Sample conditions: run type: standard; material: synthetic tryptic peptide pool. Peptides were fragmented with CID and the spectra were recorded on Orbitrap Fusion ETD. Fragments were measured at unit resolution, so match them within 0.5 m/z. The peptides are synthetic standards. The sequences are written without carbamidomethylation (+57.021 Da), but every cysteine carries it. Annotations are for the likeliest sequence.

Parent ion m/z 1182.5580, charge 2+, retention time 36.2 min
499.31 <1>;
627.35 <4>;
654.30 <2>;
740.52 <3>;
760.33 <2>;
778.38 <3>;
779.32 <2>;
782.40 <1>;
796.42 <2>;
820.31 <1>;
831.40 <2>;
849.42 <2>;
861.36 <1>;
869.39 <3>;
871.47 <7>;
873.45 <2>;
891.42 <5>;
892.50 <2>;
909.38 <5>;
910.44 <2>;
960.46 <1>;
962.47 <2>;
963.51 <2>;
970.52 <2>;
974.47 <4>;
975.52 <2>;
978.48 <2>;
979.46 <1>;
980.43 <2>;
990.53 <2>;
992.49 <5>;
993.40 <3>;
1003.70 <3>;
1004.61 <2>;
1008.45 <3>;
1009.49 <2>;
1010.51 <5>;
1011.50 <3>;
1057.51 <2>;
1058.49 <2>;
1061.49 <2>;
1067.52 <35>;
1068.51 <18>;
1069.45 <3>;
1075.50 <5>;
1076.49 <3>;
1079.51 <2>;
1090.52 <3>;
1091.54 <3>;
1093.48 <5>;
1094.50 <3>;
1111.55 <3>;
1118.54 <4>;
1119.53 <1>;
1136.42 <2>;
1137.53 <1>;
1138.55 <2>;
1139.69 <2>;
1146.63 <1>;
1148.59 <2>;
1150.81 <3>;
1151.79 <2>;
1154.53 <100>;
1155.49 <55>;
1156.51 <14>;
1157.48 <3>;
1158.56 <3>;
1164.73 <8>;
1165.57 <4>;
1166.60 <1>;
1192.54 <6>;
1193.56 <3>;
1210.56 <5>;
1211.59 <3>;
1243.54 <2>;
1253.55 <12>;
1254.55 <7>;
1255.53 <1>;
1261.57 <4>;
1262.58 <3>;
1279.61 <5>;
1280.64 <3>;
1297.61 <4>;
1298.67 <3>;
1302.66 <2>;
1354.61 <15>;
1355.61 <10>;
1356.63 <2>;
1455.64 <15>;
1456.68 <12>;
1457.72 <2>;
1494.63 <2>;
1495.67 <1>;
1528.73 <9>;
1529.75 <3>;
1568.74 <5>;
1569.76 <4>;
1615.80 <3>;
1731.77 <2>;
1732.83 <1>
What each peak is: 654.30 = y(5), 869.39 = y(7), 970.52 = y(8), 1067.52 = y(9), 1154.53 = y(10), 1253.55 = y(11), 627.35 = y(11)(2+), 1354.61 = y(12), 1455.64 = y(13), 1568.74 = y(14), 909.38 = b(8), 1010.51 = b(9), 1111.55 = b(10), 1210.56 = b(11), 1297.61 = b(12), 778.38 = b(7)-18, 891.42 = b(8)-18, 992.49 = b(9)-18, 1093.48 = b(10)-18, 1192.54 = b(11)-18, 1279.61 = b(12)-18, 779.32 = b(7)-18 isotope, 892.50 = b(8)-18 isotope, 910.44 = b(8) isotope, 1011.50 = b(9) isotope, 1068.51 = y(9) isotope, 1094.50 = b(10)-18 isotope, 1155.49 = y(10) isotope, 1193.56 = b(11)-18 isotope, 1211.59 = b(11) isotope, 1254.55 = y(11) isotope, 1280.64 = b(12)-18 isotope, 1298.67 = b(12) isotope, 1355.61 = y(12) isotope, 1456.68 = y(13) isotope, 1569.76 = y(14) isotope
Likeliest peptide: TELSSDYLTTVSPTSQCSM(ox)LK (fairly confident)
Theoretical neutral mass: 2363.0872 Da
Mass error: +6.0 ppm
Share of listed intensity explained: 68%
Cleavage: one end was not made by the enzyme